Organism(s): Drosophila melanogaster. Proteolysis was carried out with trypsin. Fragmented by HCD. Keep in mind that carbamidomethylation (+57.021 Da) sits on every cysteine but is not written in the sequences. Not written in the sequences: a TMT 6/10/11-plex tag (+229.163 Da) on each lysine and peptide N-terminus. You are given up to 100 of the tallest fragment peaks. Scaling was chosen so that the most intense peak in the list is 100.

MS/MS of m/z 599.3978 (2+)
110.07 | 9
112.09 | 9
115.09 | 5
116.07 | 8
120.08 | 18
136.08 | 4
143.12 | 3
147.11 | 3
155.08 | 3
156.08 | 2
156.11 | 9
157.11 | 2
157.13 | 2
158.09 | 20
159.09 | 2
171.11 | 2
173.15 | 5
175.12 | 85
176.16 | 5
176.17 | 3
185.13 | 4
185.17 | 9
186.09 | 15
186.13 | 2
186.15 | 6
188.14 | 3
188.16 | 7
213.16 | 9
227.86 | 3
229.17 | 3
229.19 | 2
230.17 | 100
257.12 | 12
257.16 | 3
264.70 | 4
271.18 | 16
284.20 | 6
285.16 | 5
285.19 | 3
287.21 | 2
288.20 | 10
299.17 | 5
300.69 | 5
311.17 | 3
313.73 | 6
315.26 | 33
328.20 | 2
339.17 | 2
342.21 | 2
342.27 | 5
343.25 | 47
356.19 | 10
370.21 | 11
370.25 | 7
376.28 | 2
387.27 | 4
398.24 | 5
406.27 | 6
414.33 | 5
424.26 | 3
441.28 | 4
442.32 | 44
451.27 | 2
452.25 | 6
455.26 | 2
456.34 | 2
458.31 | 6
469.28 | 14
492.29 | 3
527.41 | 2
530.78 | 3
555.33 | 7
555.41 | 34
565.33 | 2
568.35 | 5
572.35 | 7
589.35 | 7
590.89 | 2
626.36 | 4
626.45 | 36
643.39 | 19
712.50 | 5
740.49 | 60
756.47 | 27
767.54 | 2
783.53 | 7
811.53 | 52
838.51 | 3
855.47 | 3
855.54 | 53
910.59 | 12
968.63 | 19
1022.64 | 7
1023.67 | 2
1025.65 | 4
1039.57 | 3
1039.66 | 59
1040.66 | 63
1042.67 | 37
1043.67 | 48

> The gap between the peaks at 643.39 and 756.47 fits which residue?
They sit 113.08 apart, and that matches leucine or isoleucine (L/I) (residue mass 113.08).

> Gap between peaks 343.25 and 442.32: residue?
gap=99.07; residue=valine (V); residue mass=99.07

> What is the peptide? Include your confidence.
  IVIANAVLR (firm, 99%)

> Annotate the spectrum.
230.17,intact tag
175.12,y1
740.49,b5
855.54,y8
811.53,b6
343.25,b1
442.32,b2
626.45,b4
555.41,b3
315.26,a1
756.47,y7
158.09,y1-NH3
643.39,y6
271.18,y2-NH3
186.09,int(AN)
910.59,b7
257.12,int(ANA)
370.21,int(IANA)
356.19,int(ANAV)
288.20,y2
213.16,int(VI)
185.17,int(VI-CO)
112.09,immonium R-NH3
370.25,y3-NH3
572.35,y5
555.33,y5-NH3
783.53,a6
458.31,y4
284.20,int(VIA)
414.33,a2
398.24,int(VIAN)
299.17,int(IAN)
285.16,int(NAV)
712.50,a5
441.28,y4-NH3
185.13,int(IA)
387.27,y3
626.36,y6-NH3
143.12,int(AV-CO)
838.51,y8-NH3
527.41,a3
157.13,int(IA-CO)
590.89,prec-NH3^2
157.11,y1-H2O
171.11,int(AV)

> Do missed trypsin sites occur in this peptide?
Zero.

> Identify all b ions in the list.
b1, b2, b3, b4, b5, b6 and b7.

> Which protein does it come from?
Short-chain specific acyl-CoA dehydrogenase, mitochondrial (Dmel\CG4860, Q9VGC2), residues 402 to 410; number of other genes with the same peptide: 1.

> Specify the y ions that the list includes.
y1, y2, y3, y4, y5, y6, y7 and y8.